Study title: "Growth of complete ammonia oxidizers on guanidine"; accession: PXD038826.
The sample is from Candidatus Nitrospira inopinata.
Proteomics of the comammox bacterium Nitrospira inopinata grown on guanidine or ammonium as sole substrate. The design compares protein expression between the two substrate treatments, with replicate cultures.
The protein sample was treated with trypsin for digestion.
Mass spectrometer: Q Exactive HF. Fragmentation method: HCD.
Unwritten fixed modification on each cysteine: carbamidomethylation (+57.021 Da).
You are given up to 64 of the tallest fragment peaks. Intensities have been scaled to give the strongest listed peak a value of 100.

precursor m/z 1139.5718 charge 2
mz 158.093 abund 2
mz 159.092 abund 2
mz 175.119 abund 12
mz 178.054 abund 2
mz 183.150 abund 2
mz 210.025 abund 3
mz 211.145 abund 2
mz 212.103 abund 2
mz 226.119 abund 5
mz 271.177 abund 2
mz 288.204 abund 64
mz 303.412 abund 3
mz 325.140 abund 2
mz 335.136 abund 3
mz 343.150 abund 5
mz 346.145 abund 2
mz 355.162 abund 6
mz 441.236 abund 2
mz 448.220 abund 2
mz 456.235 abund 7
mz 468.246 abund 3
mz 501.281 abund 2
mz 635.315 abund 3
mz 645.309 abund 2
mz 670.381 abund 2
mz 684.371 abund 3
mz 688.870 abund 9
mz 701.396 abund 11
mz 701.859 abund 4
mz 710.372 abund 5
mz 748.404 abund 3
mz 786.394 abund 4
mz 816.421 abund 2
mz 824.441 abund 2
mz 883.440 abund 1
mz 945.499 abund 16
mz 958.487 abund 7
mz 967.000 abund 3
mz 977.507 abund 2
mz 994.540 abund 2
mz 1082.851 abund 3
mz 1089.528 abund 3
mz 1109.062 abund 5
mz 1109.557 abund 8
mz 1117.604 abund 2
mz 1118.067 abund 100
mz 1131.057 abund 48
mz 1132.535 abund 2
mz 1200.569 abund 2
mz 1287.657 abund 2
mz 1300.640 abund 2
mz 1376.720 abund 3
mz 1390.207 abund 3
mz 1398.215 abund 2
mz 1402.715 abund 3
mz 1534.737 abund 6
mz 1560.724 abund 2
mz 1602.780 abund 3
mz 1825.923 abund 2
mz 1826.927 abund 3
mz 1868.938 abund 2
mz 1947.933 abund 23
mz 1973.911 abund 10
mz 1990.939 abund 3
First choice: VMDWLVDEFK[+43.0058]RDQGIDLR (prob. 0.30) or another sequence or form (prob. 0.70)
Observed mass: 2277.129 Da
Ions assigned: y1-NH3 = 158.093 | imm. W = 159.092 | y1 = 175.119 | y2-NH3 = 271.177 | y2 = 288.204 | b3 = 346.145 | int. EFK[+43.0058] = 448.220 | b5 = 645.309 | y6-NH3 = 684.371 | y6 = 701.396 | y11-NH3²⁺ = 701.859 | y11²⁺ = 710.372 | y7 = 816.421 | y15-NH3²⁺ = 958.487 | y15²⁺ = 967.000 | parent-NH3²⁺ = 1131.057 | y11-NH3 = 1402.715 | b12-NH3 = 1560.724 | b16-NH3 = 1973.911 | b16 = 1990.939